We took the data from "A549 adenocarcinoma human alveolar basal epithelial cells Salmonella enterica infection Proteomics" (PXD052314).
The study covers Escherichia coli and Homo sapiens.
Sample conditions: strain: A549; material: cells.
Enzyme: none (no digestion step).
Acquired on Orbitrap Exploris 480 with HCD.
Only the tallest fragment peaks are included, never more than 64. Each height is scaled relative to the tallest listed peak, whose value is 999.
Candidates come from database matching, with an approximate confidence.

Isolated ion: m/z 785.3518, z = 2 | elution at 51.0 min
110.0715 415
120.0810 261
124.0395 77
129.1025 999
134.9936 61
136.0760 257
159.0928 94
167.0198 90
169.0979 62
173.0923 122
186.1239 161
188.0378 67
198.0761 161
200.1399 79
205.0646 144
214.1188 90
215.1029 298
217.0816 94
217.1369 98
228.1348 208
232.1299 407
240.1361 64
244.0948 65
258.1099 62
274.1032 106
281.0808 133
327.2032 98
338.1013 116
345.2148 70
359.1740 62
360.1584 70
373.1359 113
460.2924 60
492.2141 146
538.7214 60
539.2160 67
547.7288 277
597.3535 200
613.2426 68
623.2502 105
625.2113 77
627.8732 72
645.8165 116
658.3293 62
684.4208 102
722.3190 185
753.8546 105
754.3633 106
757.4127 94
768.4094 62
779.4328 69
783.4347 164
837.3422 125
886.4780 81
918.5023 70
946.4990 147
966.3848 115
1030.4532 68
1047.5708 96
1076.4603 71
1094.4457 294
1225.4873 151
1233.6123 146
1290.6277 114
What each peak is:
214.1188,y2-H2O
215.1029,y2-NH3
232.1299,y2
327.2032,y3-H2O
345.2148,y3
359.1740,internal-MLN
373.1359,internal-DEQ
492.2141,internal-SM(+15.99)KE
538.7214,b9-H2O^2
539.2160,b9-NH3^2
547.7288,b9^2
613.2426,b10^2
623.2502,b5
722.3190,b6
837.3422,b7
966.3848,b8
1030.4532,b9-CH4SO
1094.4457,b9
1225.4873,b10
Sequence: MSM(+15.99)KEVDEQMLNV (tentative, 60%); else M(+15.99)SMKEVDEQMLNV (tentative, 40%)